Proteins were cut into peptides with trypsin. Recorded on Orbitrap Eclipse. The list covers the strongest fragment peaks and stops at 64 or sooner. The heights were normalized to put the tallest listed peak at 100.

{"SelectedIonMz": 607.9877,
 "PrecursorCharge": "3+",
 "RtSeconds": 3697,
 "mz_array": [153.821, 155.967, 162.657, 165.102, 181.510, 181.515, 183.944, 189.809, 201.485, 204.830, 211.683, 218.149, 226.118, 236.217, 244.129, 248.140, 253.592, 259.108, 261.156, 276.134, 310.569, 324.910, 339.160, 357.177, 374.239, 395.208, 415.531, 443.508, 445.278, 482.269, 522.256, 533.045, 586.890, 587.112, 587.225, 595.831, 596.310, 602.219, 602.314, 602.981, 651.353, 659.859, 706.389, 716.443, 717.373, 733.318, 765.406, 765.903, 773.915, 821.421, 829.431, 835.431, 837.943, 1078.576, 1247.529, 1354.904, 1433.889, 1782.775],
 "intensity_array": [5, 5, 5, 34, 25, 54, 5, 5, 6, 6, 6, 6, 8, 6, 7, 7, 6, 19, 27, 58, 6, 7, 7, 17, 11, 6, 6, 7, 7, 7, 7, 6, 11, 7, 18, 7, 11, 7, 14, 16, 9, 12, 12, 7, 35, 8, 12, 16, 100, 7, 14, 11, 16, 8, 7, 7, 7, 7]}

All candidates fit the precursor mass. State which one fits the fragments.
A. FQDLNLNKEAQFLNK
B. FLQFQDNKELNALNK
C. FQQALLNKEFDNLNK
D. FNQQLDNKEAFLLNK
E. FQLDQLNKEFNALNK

E. How many b and y ions match? 6 for A, 5 for B, 5 for C, 3 for D and 12 for E.

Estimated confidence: very high
Fragment ions: y2-NH3 244.129, a2 248.140, b2-NH3 259.108, y2 261.156, b2 276.134, int QLD 357.177, y3 374.239, y4 445.278, y8++ 482.269, y10++ 595.831, prec-NH3+++ 602.314, y11-NH3++ 651.353, y11++ 659.859, y6 706.389, y12++ 717.373, y13-NH3++ 765.406, y13-NH3++ isotope 765.903, y13++ 773.915, y7 835.431, y14++ 837.943